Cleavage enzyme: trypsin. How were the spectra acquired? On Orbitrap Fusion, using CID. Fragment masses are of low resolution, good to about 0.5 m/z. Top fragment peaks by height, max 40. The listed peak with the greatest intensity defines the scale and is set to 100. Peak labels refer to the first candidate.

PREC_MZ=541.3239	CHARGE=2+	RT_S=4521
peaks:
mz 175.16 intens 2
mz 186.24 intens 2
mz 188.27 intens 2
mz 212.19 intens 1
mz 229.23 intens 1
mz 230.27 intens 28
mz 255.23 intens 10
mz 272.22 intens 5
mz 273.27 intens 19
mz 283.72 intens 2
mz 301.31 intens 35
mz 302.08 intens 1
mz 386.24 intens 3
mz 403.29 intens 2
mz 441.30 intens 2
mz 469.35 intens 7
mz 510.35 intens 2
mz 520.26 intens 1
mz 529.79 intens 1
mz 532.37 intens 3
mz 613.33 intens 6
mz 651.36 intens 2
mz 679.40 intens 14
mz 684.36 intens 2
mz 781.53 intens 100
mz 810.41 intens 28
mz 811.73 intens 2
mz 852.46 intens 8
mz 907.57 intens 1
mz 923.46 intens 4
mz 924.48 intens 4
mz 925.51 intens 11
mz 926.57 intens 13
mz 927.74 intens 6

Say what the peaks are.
[(175.16, "y1"), (272.22, "y2"), (403.29, "y3"), (613.33, "y5"), (781.53, "y7"), (301.31, "b1"), (469.35, "b3"), (679.40, "b5"), (810.41, "b6"), (907.57, "b7"), (255.23, "y2-NH3"), (386.24, "y3-NH3"), (273.27, "a1"), (651.36, "a5"), (532.37, "parent-H2O 2+")]

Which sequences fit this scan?
[TMT6plex]-APAPLMPR
Assignment confidence: secure

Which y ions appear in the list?
y1, y2, y3, y5 and y7.

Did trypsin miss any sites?
None.